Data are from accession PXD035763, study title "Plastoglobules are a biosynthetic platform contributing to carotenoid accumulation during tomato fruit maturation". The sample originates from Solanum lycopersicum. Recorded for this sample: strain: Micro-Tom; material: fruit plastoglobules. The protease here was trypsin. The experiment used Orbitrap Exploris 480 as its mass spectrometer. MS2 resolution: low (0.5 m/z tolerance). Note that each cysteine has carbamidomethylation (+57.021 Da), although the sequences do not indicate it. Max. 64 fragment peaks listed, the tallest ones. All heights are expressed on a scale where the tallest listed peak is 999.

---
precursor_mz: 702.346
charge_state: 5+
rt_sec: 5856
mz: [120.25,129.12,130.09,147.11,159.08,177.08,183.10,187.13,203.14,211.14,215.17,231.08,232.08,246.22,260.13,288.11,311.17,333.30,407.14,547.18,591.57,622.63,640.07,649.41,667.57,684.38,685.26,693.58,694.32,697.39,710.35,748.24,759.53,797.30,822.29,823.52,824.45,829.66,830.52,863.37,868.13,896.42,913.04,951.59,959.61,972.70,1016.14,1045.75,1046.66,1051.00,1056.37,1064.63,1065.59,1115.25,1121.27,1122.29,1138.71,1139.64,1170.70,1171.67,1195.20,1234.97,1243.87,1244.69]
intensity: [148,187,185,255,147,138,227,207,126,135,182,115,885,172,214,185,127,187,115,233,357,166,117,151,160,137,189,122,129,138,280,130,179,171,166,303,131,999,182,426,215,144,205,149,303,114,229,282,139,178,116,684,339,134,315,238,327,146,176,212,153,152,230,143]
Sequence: CVTEGFQVTPLWHQGSIRDDGRTDYTEIVK
Posterior probability: 90%
Alternative assignments: n/a
Modified residues: only the fixed ones
Theoretical neutral mass: 3506.6889 Da
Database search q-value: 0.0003
Organism: Solanum lycopersicum
Order not shown by the fragments: C1-V2, T3-G5, H13-Q14, G15-D20, G21-I28
Assignments:
  120.25 imm F
  129.12 y1-H2O+
  147.11 y1+
  159.08 imm W
  232.08 a2+
  246.22 y2+
  260.13 b2+
  333.30 a3+
  547.18 b5+
  591.57 y10++
  694.32 b6+
  759.53 y19+++
  797.30 y20+++
  822.29 b7+
  829.66 y21+++
  863.37 y22+++
  896.42 y23+++
  913.04 y16++
  1045.75 y18++
  1121.27 b29+++
  1138.71 y19++
  1195.20 y20++
  1243.87 y21++